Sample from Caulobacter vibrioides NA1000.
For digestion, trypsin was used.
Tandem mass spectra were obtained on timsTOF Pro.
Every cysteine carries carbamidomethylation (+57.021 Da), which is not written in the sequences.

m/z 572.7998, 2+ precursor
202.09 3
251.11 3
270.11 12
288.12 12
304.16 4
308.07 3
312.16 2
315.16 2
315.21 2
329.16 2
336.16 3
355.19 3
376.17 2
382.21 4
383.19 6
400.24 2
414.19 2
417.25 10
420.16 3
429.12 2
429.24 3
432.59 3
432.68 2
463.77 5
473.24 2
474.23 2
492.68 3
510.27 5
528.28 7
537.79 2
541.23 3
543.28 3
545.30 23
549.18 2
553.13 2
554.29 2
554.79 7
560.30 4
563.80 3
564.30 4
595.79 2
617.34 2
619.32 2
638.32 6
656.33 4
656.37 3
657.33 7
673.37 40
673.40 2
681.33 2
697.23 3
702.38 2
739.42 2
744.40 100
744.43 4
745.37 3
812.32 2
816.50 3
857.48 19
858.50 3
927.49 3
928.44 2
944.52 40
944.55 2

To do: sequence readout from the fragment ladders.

In neutral form, the 2+ precursor at m/z 572.7998 has a mass of 1143.585 Da.

For the y series, read from the C-terminus and start from water plus a proton (19.018):
y2 304.16: +285.14 = a gap, perhaps E + R, or V + W
y3 417.25: +113.09 = L/I
y4 545.30: +128.05 = Q
y5 673.37: +128.07 = Q
y6 744.40: +71.03 = A
y7 857.48: +113.08 = L/I
y8 944.52: +87.04 = S
Delta mass, final y ion to intact peptide (MH+): 200.07 = a gap, perhaps A + E

That gives <200.07>SLAQQL<285.14>; these steps do not settle the rest. Leu and Ile weigh the same, so both are written L.

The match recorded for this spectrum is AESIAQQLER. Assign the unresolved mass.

- AE: calculated 200.080, observed 200.07
- ER: calculated 285.144, observed 285.14
The peptide's calculated mass is 1143.588 Da.

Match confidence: confident
Explained peaks: b3-H2O at 270.11, b3 at 288.12, y2 at 304.16, b4-H2O at 383.19, y3 at 417.25, y4-NH3 at 528.28, y4 at 545.30, p-H2O 2+ at 563.80, p-NH3 2+ at 564.30, y5-NH3 at 656.33, y5 at 673.37, y6 at 744.40, y7 at 857.48, y8-NH3 at 927.49, y8 at 944.52